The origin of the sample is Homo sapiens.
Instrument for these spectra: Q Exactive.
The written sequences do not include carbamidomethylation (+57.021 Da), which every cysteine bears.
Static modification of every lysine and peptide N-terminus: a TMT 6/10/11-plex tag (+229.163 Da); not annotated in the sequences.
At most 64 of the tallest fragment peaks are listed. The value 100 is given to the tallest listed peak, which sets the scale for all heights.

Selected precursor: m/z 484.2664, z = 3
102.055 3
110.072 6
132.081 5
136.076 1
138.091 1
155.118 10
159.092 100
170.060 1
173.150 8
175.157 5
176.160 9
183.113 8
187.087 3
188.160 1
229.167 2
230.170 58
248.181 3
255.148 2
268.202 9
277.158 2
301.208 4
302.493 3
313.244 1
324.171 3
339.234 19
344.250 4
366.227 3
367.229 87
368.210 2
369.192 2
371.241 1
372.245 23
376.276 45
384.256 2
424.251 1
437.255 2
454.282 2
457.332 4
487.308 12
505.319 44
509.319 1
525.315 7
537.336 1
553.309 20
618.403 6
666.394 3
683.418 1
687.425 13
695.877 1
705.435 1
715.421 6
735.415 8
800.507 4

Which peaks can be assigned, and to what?
* 159.092 = immonium W
* 367.229 = b1
* 230.170 = intact tag
* 376.276 = y1
* 505.319 = y2
* 553.309 = b2
* 339.234 = a1
* 687.425 = y4-H3PO4
* 487.308 = y2-H2O
* 735.415 = b4-H3PO4
* 525.315 = a2
* 618.403 = y3
* 110.072 = immonium H
* 800.507 = y5-H3PO4
* 666.394 = b3
* 102.055 = immonium E
* 368.210 = b4-H3PO4^2
* 277.158 = b2^2

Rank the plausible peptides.
1. HWLS[Phospho]LEK (99%)

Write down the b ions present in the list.
b1, b2 and b3.

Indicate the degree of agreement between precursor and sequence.
The calculated m/z comes out at 484.2668, for an error of -0.9 ppm.

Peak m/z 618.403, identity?
Peak m/z 618.403 -> y3: the last 3 residues (LEK), charge 1+.

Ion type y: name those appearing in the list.
y1, y2 and y3.